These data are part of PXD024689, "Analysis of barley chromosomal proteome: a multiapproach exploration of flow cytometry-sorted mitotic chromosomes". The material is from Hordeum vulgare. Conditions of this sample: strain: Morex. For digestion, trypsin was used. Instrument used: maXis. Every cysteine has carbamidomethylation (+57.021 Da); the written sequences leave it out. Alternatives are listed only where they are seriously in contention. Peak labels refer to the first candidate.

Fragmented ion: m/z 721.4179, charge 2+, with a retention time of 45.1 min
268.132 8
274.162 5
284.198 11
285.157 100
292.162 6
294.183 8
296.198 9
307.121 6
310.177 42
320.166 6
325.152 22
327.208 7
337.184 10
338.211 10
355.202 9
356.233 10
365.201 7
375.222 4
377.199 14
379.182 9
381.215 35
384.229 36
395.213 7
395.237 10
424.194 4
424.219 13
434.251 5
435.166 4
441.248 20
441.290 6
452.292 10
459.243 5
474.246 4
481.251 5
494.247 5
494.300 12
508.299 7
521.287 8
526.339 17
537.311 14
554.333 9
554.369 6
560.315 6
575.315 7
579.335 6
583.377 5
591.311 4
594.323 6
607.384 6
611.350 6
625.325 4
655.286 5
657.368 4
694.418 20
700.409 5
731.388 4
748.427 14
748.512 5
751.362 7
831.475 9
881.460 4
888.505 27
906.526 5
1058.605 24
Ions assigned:
ion	m/z
y2	310.177
y3	381.215
y4	494.300
y5	607.384
y6	694.418
y7	831.475
y8	888.505
y10	1058.605
y11++	579.335
b3	285.157
b4	384.229
b5	441.248
b6	554.333
b7	611.350
b3-NH3	268.132
b5-NH3	424.219
b6-NH3	537.311
b7-NH3	594.323
b8-NH3	731.388
a4	356.233
a6	526.339
Top hit: NLGVGLGHSLLAYK
Reliability: 99%
Mods: none | Chemical formula: C66H108N18O18 | Theoretical neutral mass: 1440.8089 Da | Error: +8.6 ppm | Bond coverage: 10 of 13 | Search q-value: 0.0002 | Protein: Adenylosuccinate lyase (LOC123448800, A0A8I6X264) | Measured neutral mass: 1440.821 Da